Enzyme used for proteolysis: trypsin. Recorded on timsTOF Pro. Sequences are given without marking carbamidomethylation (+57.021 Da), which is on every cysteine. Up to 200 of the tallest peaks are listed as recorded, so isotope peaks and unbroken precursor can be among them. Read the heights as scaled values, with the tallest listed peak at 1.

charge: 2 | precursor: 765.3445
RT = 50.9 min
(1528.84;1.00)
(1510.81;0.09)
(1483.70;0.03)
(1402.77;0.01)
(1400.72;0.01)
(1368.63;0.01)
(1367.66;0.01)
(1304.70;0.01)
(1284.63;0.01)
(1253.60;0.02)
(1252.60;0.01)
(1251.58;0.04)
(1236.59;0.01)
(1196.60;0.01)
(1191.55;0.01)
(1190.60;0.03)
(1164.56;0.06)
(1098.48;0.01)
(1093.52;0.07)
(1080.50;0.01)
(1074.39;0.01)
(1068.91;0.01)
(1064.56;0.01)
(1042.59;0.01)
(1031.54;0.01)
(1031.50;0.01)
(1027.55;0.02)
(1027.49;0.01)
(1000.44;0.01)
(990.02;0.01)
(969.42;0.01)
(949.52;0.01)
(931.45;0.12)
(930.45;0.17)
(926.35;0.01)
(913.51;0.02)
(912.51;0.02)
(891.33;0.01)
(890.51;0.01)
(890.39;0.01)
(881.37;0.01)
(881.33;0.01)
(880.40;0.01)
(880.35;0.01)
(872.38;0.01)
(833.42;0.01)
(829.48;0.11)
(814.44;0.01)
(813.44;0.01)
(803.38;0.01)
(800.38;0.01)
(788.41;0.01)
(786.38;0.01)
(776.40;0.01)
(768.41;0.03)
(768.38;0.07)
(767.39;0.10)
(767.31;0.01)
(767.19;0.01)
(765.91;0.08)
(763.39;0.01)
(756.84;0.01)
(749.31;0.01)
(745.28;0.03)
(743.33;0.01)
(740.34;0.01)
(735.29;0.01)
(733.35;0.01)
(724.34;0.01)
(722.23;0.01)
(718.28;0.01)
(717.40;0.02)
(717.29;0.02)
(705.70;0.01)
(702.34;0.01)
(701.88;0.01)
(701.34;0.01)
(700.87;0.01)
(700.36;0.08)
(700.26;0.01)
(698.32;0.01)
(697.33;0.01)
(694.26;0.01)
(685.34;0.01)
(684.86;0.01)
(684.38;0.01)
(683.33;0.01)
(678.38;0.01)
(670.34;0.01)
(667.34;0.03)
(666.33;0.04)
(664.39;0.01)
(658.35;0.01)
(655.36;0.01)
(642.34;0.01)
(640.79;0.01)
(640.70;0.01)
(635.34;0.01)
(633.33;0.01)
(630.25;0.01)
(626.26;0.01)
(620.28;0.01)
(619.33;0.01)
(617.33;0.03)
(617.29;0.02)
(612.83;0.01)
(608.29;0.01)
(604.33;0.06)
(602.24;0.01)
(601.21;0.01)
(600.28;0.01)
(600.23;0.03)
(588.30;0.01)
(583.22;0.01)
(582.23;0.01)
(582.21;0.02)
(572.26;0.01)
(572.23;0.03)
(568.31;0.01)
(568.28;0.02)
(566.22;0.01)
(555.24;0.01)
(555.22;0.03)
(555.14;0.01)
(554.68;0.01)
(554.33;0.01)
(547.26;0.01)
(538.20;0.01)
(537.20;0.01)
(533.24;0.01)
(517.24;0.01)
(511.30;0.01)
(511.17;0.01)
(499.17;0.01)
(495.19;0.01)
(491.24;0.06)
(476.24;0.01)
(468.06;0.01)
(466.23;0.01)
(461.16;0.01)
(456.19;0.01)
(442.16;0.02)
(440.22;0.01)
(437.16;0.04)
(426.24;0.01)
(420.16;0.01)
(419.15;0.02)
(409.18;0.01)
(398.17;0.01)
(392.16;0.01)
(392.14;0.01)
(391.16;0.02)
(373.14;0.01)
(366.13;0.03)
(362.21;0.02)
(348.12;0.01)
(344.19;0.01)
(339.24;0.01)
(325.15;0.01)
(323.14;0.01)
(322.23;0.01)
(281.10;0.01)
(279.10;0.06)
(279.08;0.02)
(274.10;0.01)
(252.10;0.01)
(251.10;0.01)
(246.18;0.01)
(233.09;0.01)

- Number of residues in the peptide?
  Its length is 12 residues.

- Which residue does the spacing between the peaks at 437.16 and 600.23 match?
  The distance between the peaks is 163.07, which fits the residue mass of tyrosine (Y), 163.06.

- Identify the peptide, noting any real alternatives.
  YDSAYYYLEQSK
Confidence: 99%
Runners-up: n/a

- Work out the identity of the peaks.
  a2	251.10
internal DSA	274.10
b2	279.10
y3-18	344.19
b3-18	348.12
y3	362.21
b3	366.13
b4-18	419.15
b4	437.16
internal YYL	440.22
y4	491.24
y8^2+	547.26
a5	572.23
b5-18	582.23
b5	600.23
y5	604.33
y10-18^2+	617.29
b6-18	745.28
prec-17^2+	756.84
y6	767.39
b7	926.35
y7	930.45
y7 isotope	931.45
y8	1093.52
y9	1164.56
y10	1251.58
y10 isotope	1252.60
Probably mixed in: KPIYDVIPNQDVK [z=2] - y2 246.18, b3 339.24, y6 700.36, y7 813.44, b7 829.48, y10 1190.60